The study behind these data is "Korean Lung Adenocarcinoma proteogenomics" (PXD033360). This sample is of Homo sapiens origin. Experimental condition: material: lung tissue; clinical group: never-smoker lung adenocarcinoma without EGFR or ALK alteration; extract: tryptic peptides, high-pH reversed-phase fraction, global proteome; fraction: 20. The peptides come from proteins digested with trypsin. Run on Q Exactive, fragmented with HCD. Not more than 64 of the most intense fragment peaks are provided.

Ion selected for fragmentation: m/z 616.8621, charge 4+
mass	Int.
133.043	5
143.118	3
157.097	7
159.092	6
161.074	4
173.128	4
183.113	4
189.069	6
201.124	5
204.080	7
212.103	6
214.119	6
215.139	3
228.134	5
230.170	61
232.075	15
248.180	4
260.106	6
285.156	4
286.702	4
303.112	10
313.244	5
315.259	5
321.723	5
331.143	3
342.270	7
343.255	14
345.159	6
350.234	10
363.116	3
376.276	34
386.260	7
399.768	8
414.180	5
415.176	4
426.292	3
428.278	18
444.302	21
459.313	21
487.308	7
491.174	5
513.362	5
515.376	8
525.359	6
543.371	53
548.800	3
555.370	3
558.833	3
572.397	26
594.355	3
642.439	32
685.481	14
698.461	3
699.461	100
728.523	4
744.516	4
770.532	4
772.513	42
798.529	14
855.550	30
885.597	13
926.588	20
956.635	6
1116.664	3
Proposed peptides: {"[+229.1629]-ITVVGVGAVGMAC[+57.0215]AISILM[+15.9949]K[+229.1629]": "65%", "[+229.1629]-ITVVGVGAVGM[+15.9949]AC[+57.0215]AISILMK[+229.1629]": "20%"}
Source protein: L-lactate dehydrogenase A chain (LDHA, P00338)
Location: 23-42
Species: Homo sapiens
Assigned peaks (best match): 133.043 immonium C(cam), 157.097 VG internal, 161.074 GM-CO internal, 173.128 TV-CO internal, 183.113 TV-H2O internal, 189.069 GM internal, 201.124 TV internal, 204.080 AC[+57.0215]-CO internal, 214.119 GVG internal, 228.134 VGA internal, 230.170 intact tag, 232.075 AC[+57.0215] internal, 260.106 GMA internal, 285.156 GVGA internal, 303.112 AC[+57.0215]A internal, 315.259 a1, 343.255 b1, 345.159 C[+57.0215]AI internal, 363.116 MAC[+57.0215] internal, 376.276 y1, 426.292 b2-H2O, 444.302 b2, 459.313 y2-CH4SO, 515.376 a3, 525.359 b3-H2O, 543.371 b3, 572.397 y3-CH4SO, 642.439 b4, 685.481 y4-CH4SO, 699.461 b5, 770.532 a6, 772.513 y5-CH4SO, 798.529 b6, 855.550 b7, 885.597 y6-CH4SO, 926.588 b8, 956.635 y7-CH4SO, 1116.664 y8-CH4SO